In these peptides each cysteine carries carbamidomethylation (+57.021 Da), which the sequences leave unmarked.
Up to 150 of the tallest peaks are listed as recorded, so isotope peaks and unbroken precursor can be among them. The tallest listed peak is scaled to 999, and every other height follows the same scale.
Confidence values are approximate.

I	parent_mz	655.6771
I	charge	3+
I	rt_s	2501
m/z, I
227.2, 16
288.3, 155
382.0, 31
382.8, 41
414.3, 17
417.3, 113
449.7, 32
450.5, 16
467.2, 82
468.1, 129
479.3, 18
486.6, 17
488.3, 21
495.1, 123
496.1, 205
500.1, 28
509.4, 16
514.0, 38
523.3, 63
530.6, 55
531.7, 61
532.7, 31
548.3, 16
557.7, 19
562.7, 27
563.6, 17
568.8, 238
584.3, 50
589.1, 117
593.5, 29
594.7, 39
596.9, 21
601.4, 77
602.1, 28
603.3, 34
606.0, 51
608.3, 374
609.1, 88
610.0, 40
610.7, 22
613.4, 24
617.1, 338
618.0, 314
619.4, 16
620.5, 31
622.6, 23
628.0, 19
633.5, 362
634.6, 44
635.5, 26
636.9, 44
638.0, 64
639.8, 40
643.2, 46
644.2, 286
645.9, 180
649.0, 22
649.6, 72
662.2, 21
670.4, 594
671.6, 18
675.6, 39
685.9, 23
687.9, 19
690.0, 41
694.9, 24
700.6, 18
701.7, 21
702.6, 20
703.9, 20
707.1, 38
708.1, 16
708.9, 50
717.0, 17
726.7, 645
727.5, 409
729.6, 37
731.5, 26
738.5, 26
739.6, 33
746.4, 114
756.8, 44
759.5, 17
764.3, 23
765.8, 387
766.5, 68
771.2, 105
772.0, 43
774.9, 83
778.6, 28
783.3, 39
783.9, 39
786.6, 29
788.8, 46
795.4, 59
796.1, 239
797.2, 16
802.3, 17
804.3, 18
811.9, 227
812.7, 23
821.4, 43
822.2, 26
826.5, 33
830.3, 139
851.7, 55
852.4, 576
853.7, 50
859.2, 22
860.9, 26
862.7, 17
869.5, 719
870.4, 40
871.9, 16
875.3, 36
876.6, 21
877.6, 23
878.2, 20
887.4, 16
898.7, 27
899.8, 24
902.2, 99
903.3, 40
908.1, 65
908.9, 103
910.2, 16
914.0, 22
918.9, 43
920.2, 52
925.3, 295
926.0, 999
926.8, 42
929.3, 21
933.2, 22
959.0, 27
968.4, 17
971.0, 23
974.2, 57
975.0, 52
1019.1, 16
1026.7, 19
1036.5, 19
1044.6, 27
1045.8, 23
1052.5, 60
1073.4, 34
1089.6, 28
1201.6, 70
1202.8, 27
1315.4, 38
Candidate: QVDGIIYMGNKITDELR (99%)
Modified residues: none; Molecular formula: C85H141N23O28S; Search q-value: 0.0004; From protein: Catabolite control protein A (C8U37_109115, A0A2T5IKK2)
Interpreted peaks: y15++ (869.5); y12++ (726.7); y11++ (670.4); b6-H2O (608.3); y5 (633.5); y14++ (811.9); y2 (288.3); b15-H2O++ (830.3); y8++ (495.1); y10++ (589.1); y6 (746.4); y3 (417.3); b6-H2O isotope (609.1); y5 isotope (634.6)

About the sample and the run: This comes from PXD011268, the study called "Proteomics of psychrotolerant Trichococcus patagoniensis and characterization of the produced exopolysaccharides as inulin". The sample was sourced from Trichococcus patagoniensis. Conditions of this sample: strain: DSM 18806T; material: cells; treatment: growth at 30 °C; extract: French press lysate, in-gel tryptic digest; fraction: gel slice c. The peptides come from proteins digested with trypsin. Data were collected with CID fragmentation on LTQ Orbitrap. Fragment m/z values are accurate only to about 0.5.